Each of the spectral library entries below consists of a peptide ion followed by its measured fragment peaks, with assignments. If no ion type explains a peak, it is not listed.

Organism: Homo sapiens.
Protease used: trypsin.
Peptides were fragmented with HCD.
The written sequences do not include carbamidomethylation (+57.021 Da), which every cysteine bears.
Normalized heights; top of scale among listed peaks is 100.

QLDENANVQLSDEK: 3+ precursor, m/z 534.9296
picco 129.103 int. 27 "y1-H2O", picco 130.087 int. 11 "y1-NH3", picco 147.114 int. 19 "y1", picco 186.089 int. 11 "internal NA", picco 203.067 int. 7 "internal SD"
picco 214.156 int. 16 "a2", picco 217.084 int. 7 "internal DE-CO", picco 224.141 int. 7 "b2-H2O", picco 225.125 int. 20 "b2-NH3", picco 228.136 int. 10 "internal VQ"
picco 242.152 int. 19 "b2", picco 244.093 int. 6 "internal EN", picco 245.078 int. 27 "internal DE", picco 258.147 int. 48 "y2-H2O", picco 276.157 int. 54 "y2"
picco 339.169 int. 11 "b3-H2O", picco 340.150 int. 14 "b3-NH3", picco 351.177 int. 8 "y6-H2O++", picco 357.179 int. 8 "b3", picco 359.124 int. 13 "internal DEN"
picco 391.186 int. 19 "y3", picco 460.208 int. 9 "y4-H2O", picco 468.211 int. 16 "b4-H2O", picco 478.218 int. 77 "y4", picco 486.223 int. 13 "b4"
picco 582.257 int. 32 "b5-H2O", picco 583.244 int. 18 "b5-NH3", picco 591.303 int. 100 "y5", picco 600.265 int. 34 "b5", picco 653.296 int. 14 "b6-H2O"
picco 654.280 int. 35 "b6-NH3", picco 671.304 int. 17 "b6", picco 701.351 int. 22 "y6-H2O", picco 702.337 int. 64 "y6-NH3", picco 719.363 int. 44 "y6"
picco 767.336 int. 21 "b7-H2O", picco 785.347 int. 17 "b7", picco 818.429 int. 27 "y7", picco 867.390 int. 9 "b8-NH3", picco 932.482 int. 11 "y8"
Estimated probability: 99%

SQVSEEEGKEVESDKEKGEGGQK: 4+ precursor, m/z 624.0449
picco 101.071 int. 8 "immonium Q", picco 102.055 int. 14 "immonium E", picco 129.102 int. 56 "y1-H2O", picco 130.086 int. 6 "y1-NH3", picco 147.113 int. 10 "y1"
picco 159.113 int. 8 "internal VS-CO", picco 169.097 int. 3 "internal VS-H2O", picco 186.124 int. 7 "internal GK", picco 187.108 int. 8 "internal VS", picco 188.103 int. 5 "a2"
picco 189.087 int. 16 "internal SE-CO", picco 198.087 int. 7 "b2-H2O", picco 199.071 int. 21 "b2-NH3", picco 216.098 int. 100 "b2", picco 217.082 int. 16 "internal SE"
picco 241.081 int. 4 "internal EE-H2O", picco 259.093 int. 7 "internal EE", picco 297.156 int. 5 "b3-H2O", picco 298.137 int. 8 "b3-NH3", picco 315.166 int. 10 "b3"
picco 346.122 int. 8 "internal SEE", picco 389.214 int. 12 "y4", picco 480.757 int. 9 "y9++", picco 575.279 int. 18 "y6", picco 581.790 int. 10 "y11++"
picco 646.305 int. 6 "y12++", picco 695.839 int. 5 "y13++", picco 697.997 int. 8 "y19+++", picco 703.377 int. 11 "y7", picco 721.334 int. 10 "b20+++"
picco 727.006 int. 35 "y20+++", picco 760.029 int. 24 "y21+++", picco 832.409 int. 11 "y8", picco 844.404 int. 5 "y16-NH3++", picco 852.919 int. 14 "y16++"
picco 908.438 int. 5 "y17-H2O++", picco 917.430 int. 5 "y17++", picco 973.453 int. 5 "y18-NH3++", picco 981.967 int. 8 "y18++", picco 982.466 int. 12 "y18++ isotope"
picco 1090.000 int. 6 "y20++"
Estimated probability: 99%